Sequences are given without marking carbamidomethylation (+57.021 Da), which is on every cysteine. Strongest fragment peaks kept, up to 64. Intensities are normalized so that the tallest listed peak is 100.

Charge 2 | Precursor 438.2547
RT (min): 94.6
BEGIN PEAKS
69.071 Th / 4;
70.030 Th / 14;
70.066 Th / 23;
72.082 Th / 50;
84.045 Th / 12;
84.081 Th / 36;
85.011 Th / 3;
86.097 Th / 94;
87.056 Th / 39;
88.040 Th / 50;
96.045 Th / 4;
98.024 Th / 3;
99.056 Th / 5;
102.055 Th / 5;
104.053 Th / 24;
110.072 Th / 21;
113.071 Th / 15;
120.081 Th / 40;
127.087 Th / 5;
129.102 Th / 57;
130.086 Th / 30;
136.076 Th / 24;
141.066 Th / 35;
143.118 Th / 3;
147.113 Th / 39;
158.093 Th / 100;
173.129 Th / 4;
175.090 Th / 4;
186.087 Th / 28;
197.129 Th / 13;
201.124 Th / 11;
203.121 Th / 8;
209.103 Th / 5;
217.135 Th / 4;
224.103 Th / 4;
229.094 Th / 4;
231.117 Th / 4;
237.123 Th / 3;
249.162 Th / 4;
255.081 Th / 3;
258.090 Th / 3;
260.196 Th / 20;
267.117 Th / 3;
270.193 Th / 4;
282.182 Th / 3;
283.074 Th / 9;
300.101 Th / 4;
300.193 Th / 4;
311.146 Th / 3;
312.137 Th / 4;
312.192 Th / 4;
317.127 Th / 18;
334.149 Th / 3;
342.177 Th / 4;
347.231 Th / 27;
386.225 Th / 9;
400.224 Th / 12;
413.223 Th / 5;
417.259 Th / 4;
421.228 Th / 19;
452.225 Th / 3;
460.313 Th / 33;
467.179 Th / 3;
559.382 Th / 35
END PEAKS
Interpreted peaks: 72.08 [imm. V] | 84.08 [imm. K-NH3] | 86.10 [imm. L/I] | 87.06 [a(1)] | 104.05 [imm. M] | 129.10 [y(1)-H2O] | 130.09 [y(1)-NH3] | 147.11 [y(1)] | 158.09 [a(2)] | 173.13 [internal-LS-CO] | 186.09 [b(2)] | 201.12 [internal-LS] | 203.12 [internal-MV-CO] | 231.12 [internal-MV] | 260.20 [y(2)] | 282.18 [internal-VLS-H2O] | 300.10 [b(3)-NH3] | 300.19 [internal-VLS] | 317.13 [b(3)] | 347.23 [y(3)] | 460.31 [y(4)] | 559.38 [y(5)]
Proposed sequence: NAMVLSLK
Estimated probability: 0.99
Lower-ranked matches: none
Explained intensity: 62%; Cleavages seen: 6 of 7; Residues the ladder does not order: N1-A2

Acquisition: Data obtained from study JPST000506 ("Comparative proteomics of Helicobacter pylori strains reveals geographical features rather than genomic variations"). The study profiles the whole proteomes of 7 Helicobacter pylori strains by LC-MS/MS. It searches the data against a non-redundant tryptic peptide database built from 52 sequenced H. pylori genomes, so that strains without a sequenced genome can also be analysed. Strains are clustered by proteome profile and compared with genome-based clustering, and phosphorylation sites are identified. Experimental condition: organism: Helicobacter pylori. Digested with trypsin.